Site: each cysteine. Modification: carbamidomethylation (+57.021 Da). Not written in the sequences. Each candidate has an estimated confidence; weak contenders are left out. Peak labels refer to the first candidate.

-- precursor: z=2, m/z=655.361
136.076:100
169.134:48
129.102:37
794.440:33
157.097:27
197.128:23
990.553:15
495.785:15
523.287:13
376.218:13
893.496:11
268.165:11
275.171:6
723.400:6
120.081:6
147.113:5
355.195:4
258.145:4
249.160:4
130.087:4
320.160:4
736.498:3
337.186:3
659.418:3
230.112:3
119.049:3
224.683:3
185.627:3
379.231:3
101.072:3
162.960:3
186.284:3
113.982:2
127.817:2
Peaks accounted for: 147.113 = y_1 | 275.171 = y_2 | 376.218 = y_3 | 523.287 = y_4 | 723.400 = y_6 | 794.440 = y_7 | 990.553 = y_9 | 495.785 = y_9²⁺ | 157.097 = b_1 | 320.160 = b_2 | 130.087 = y_1-NH3 | 258.145 = y_2-NH3 | 129.102 = a_1 | 169.134 = internal PV-CO | 197.128 = internal PV | 230.112 = internal TQ | 268.165 = internal PVA | 355.195 = internal PVAS | 101.072 = imm(Q) | 120.081 = imm(F) | 136.076 = imm(Y)
Plausible peptides:
* (carb)-LYPVASLFTQK [0.99]
Modified residues: carbamylation on the N-terminus
Elemental formula: C62H96N14O17
Cleavages seen: 8 of 10
Observed mass: 1308.707 Da

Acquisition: Organism of origin: Homo sapiens. Sample conditions: material: lung tissue; clinical group: lung squamous cell carcinoma tumor; method: label-free LC-MS/MS, Q Exactive, basic reversed-phase fractionation; fraction: bRPLC fraction 07. The protease used was trypsin. Fragmentation: HCD.